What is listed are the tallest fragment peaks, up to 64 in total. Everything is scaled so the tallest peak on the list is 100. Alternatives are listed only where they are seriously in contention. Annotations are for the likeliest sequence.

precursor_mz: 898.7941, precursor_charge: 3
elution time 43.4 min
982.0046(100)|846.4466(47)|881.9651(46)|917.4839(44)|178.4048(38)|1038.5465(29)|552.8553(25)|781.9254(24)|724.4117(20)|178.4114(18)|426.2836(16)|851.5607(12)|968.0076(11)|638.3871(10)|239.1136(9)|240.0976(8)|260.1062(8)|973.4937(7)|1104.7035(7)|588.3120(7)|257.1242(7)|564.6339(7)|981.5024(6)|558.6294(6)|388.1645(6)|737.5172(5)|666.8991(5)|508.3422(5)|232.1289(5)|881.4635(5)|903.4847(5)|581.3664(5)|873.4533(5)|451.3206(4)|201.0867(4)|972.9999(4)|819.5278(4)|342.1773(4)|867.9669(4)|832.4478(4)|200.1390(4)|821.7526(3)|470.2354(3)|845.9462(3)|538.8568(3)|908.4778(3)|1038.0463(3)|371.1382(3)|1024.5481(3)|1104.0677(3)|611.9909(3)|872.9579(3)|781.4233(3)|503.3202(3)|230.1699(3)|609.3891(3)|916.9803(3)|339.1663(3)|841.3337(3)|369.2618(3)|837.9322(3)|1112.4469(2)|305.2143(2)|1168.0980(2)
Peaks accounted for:
int EA	201.09
y2	232.13
int QQ	257.12
int MQ	260.11
whole tag	305.21
y3-H2O	342.18
b1^2+	369.26
int MQQ	388.16
b2^2+	426.28
y4-H2O	470.24
b4^2+	503.32
b5^2+	552.86
b6^2+	581.37
b7^2+	638.39
b8^2+	666.90
b9^2+	724.41
b1	737.52
b10^2+	781.93
b11-NH3^2+	837.93
b11^2+	846.45
b2	851.56
b12-H2O^2+	872.96
b12-NH3^2+	873.45
b12^2+	881.97
b13-H2O^2+	908.48
b13^2+	917.48
b14-H2O^2+	973.00
b14-NH3^2+	973.49
b14^2+	982.00
b15^2+	1038.55
b16^2+	1104.07
b5	1104.70
b17^2+	1168.10
Candidate: (+304.21)-K(+304.21)NPGVGNGDDEAAELMQQVN
Match probability: 99%
Modified residues: a TMTpro tag on the N-terminus and a TMTpro tag on K1
Elemental formula: C100[13C]14H186N28[15N]4O40S
Calculated mass: 2693.3576 Da
Precursor error: +1.1 ppm
Protein's organism: Homo sapiens
Precursor neutral mass: 2693.360 Da
Order taken from the database: P3-G4, V19-N20

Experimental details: The sample was sourced from Homo sapiens. The peptides come from proteins digested with trypsin. Instrument: Orbitrap Fusion Lumos (fragmentation by HCD).